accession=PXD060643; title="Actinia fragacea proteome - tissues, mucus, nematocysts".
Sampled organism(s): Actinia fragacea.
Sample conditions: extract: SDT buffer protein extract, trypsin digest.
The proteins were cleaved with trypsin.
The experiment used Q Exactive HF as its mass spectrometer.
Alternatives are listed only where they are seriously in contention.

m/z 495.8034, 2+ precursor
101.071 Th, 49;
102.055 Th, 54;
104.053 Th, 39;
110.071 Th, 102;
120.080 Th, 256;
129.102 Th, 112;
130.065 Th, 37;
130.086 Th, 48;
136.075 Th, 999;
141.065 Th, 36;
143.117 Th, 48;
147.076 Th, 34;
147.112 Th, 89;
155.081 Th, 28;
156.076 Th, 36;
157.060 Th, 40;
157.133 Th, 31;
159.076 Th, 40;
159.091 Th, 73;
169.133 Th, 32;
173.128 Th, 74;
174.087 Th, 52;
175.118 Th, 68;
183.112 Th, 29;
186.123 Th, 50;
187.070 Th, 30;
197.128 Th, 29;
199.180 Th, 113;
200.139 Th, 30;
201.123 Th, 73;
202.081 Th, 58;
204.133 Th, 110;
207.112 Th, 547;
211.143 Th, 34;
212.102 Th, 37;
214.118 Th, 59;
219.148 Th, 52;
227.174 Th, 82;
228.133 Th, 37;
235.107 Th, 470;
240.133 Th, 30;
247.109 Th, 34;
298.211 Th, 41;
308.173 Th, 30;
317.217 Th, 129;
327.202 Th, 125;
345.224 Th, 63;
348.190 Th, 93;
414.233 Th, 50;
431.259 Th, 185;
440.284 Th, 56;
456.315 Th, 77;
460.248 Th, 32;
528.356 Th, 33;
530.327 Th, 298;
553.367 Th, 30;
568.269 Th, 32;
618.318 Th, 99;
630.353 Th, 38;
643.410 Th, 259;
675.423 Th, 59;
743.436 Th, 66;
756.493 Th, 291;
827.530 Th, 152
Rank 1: YALLVNLGK
Match probability: 99%
Modified residues: none
Chemical formula: C47H79N11O12
Calculated monoisotopic mass: 989.5910 Da
Precursor error: +1.3 ppm
Explained intensity: 68%
Backbone bonds with an ion: 8 of 8
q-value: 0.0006
From protein: U5 small nuclear ribonucleoprotein 200 kDa helicase (LOC116302199, A0A6P8IKU8)
Location: 168-176
Measured neutral mass: 989.592 Da
What each peak is: y1 at 147.112, y2 at 204.133, y3 at 317.217, y4 at 431.259, y5 at 530.327, y6 at 643.410, y7 at 756.493, y8 at 827.530, b2 at 235.107, b3 at 348.190, y1-18 at 129.102, y1-17 at 130.086, y2-18 at 186.123, y4-17 at 414.233, a2 at 207.112, int(LL-28) at 199.180, int(NL-28) at 200.139, int(VN) at 214.118, int(LL) at 227.174, int(NL) at 228.133, int(ALL) at 298.211, int(LVN) at 327.202, int(LLVN) at 440.284, Imm-Y at 136.075